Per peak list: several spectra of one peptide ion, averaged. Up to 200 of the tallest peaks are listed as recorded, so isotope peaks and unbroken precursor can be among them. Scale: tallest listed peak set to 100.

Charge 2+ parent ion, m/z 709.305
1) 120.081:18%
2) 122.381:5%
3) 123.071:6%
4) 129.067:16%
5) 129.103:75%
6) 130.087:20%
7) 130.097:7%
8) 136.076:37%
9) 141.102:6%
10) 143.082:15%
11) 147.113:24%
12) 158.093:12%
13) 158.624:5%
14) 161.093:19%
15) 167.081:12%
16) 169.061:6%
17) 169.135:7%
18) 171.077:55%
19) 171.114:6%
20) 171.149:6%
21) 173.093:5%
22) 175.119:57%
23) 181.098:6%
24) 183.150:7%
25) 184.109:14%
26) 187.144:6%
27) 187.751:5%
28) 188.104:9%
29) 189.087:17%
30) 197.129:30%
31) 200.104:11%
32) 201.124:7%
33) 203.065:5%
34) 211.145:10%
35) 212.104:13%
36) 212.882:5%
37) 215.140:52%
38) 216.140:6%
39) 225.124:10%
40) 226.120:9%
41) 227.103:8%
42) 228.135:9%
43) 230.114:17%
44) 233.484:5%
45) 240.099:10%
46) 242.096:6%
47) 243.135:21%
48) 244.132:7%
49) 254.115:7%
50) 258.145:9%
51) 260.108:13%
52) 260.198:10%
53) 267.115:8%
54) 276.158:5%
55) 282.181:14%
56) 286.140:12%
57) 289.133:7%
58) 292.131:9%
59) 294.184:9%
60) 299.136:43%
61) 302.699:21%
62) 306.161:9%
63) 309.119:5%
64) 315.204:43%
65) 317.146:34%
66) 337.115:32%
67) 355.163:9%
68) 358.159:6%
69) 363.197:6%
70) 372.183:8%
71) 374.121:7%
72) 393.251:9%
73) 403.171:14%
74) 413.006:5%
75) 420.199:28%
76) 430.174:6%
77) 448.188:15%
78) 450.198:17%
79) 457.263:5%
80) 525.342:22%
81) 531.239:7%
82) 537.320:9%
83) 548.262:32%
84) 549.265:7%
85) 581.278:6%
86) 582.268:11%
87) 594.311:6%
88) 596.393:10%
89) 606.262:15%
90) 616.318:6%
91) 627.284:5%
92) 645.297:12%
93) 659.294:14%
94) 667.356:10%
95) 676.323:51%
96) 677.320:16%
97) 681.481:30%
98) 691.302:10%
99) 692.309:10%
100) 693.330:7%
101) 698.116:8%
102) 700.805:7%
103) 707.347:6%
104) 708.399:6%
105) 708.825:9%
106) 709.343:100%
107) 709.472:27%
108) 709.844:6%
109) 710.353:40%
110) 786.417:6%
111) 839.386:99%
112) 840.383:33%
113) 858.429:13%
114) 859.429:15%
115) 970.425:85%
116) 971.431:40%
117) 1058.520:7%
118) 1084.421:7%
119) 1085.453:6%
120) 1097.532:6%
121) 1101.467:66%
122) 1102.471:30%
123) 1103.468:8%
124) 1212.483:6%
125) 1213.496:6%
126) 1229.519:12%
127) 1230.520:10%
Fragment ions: 175.119 is y1 +R; 306.161 is y2 +M; 420.199 is y3 +N; 548.262 is y4 +Q; 676.323 is y5 +Q; 839.386 is y6 +Y; 970.425 is y7 +M; 1101.467 is y8 +M; 1229.519 is y9 +Q; 189.087 is b2 +ST; 317.146 is b3 +Q; 448.188 is b4 +M; 158.093 is y1-NH3; 289.133 is y2-NH3; 531.239 is y4-NH3; 659.294 is y5-NH3; 171.077 is b2-H2O; 299.136 is b3-H2O; 430.174 is b4-H2O; 161.093 is a2; 212.104 is int(TQ-H2O); 230.114 is int(TQ); 260.108 is int(QM); 292.131 is int(YQ); 136.076 is Imm-Y; 549.265 is y4 13C; 677.320 is y5 13C; 840.383 is y6 13C; 971.431 is y7 13C; 1102.471 is y8 13C; 1103.468 is y8 13C2; 1230.520 is y9 13C
Candidate: STQMMYQQNMR (confidence 0.99)
Mods: none
Intensity explained: 43%
From protein: Flagellar hook-associated protein 3 (flgL, P29744)
Position in protein: 4-14
Taxon: Escherichia coli
Residues whose order the peaks leave open: S1-T2

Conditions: Organism(s): Escherichia coli. Fragmentation: HCD.